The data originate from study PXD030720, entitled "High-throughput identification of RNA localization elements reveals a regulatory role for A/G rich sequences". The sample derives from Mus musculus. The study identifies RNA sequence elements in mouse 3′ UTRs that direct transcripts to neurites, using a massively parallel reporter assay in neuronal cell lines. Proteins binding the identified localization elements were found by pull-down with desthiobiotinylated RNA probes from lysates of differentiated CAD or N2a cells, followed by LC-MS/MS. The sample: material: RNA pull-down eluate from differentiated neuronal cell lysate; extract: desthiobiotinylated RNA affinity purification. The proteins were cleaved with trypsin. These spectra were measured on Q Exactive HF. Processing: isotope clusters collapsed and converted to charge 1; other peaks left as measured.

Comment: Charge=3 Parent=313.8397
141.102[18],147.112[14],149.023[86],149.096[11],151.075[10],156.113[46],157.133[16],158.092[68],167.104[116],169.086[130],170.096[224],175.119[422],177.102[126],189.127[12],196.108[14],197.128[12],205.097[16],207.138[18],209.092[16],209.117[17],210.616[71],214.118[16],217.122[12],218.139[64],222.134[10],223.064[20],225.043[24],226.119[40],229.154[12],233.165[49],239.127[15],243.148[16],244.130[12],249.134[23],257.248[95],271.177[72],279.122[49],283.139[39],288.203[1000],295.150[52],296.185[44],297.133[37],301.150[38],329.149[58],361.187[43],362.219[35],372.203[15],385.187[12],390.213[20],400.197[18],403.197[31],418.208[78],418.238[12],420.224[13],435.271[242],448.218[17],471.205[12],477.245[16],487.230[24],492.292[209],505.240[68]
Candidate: DKGFGFIR
Match probability: 0.99
PTMs: none
Molecular formula: C44H66N12O11
Calculated monoisotopic mass: 938.4974 Da
Share of listed intensity explained: 61%
Bonds covered: 6 of 7
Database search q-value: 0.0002
Species: Mus musculus
Measured neutral mass: 938.497 Da
Residues whose order the peaks leave open: D1-K2
Marked peaks: 158.092 is y1-NH3, 175.119 is y1, 177.102 is int(GF-CO), 205.097 is int(GF), 218.139 is y3²⁺, 226.119 is b2-H2O, 244.130 is b2, 271.177 is y2-NH3, 283.139 is b3-H2O, 288.203 is y2, 301.150 is b3, 390.213 is int(KGFG), 420.224 is a4, 435.271 is y3, 448.218 is b4, 477.245 is a5, 487.230 is b5-H2O, 492.292 is y4, 505.240 is b5